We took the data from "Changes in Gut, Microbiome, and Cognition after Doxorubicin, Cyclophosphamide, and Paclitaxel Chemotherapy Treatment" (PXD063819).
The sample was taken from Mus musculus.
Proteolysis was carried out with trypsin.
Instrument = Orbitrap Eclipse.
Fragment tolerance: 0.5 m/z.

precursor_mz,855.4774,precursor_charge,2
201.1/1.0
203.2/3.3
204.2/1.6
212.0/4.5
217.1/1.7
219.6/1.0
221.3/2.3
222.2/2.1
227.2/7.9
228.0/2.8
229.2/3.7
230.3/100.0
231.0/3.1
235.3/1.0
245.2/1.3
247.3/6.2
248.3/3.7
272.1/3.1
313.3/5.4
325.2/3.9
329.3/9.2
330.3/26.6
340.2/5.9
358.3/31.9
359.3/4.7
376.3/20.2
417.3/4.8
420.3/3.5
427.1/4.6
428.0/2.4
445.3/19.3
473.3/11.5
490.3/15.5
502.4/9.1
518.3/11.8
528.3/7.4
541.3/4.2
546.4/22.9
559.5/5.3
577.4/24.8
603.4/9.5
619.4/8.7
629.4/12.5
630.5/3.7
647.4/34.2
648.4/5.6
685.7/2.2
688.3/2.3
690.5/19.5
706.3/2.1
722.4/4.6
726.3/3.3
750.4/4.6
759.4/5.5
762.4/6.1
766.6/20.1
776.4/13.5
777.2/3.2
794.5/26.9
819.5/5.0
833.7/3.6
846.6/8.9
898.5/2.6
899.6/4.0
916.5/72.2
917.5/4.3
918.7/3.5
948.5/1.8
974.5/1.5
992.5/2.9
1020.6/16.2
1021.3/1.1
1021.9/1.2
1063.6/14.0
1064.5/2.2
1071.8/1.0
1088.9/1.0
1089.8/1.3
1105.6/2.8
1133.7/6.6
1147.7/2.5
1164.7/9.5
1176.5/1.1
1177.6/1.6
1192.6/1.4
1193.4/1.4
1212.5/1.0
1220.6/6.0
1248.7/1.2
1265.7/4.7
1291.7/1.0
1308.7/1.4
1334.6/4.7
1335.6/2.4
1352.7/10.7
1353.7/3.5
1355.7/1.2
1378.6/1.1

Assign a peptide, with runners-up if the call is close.
(tmt)-QSTDSYPVIGGK(tmt)
How sure: 0.99

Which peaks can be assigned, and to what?
376.3 is y1, 490.3 is y3, 603.4 is y4, 1164.7 is y9, 1265.7 is y10, 1352.7 is y11, 445.3 is b2, 546.4 is b3, 1220.6 is b9, 1334.6 is b11, 473.3 is y3-NH3, 1147.7 is y9-NH3, 528.3 is b3-H2O, 330.3 is a1, 417.3 is a2, 518.3 is a3, 358.3 is b1 or y1-H2O, 846.6 is p-H2O++, 1353.7 is y11 M+1

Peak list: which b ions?
b2, b3, b9 and b11.

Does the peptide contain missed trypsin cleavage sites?
The peptide contains none.

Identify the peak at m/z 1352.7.
The identity of the m/z 1352.7 peak is y11: the last 11 residues (STDSYPVIGGK), charge 1+.

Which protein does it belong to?
Nuclear factor of activated T-cells, cytoplasmic 1 (Nfatc1, O88942), residues 602 to 613.